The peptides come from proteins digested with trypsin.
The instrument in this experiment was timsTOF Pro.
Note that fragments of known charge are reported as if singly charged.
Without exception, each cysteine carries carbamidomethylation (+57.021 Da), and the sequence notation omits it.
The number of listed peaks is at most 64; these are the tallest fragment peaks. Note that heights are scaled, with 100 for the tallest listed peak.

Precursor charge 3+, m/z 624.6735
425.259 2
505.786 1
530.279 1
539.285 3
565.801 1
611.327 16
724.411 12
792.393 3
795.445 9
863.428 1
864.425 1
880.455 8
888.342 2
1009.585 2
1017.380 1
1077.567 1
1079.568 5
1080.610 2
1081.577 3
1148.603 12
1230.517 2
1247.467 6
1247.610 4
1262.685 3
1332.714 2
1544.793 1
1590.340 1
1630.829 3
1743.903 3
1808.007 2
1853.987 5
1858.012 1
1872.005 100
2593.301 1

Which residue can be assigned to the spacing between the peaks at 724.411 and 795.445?
The gap comes to 71.034. The residue that fits is alanine (A), residue mass 71.037.

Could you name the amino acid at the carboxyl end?
Arginine (R)

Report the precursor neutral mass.
The value is 1870.999 Da, the product of (m/z − 1.00728) and 3.

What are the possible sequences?
KLSSAM(+15.99)SAAK(+86.04)AIADHIR
ID confidence: 90%
Also possible: none

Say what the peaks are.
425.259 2 y3
505.786 1 ?
530.279 1 b10-H2O++
539.285 3 b10++
565.801 1 b11-H2O++
611.327 16 y5
724.411 12 y6
792.393 3 b8
795.445 9 y7
863.428 1 b9
864.425 1 b9 isotope
880.455 8 ?
888.342 2 ?
1009.585 2 y8
1017.380 1 ?
1077.567 1 b10
1079.568 5 ?
1080.610 2 y9
1081.577 3 ?
1148.603 12 b11
1230.517 2 ?
1247.467 6 ?
1247.610 4 ?
1262.685 3 ?
1332.714 2 b13
1544.793 1 ?
1590.340 1 ?
1630.829 3 y15
1743.903 3 y16
1808.007 2 ?
1853.987 5 ?
1858.012 1 ?
1872.005 100 p
2593.301 1 ?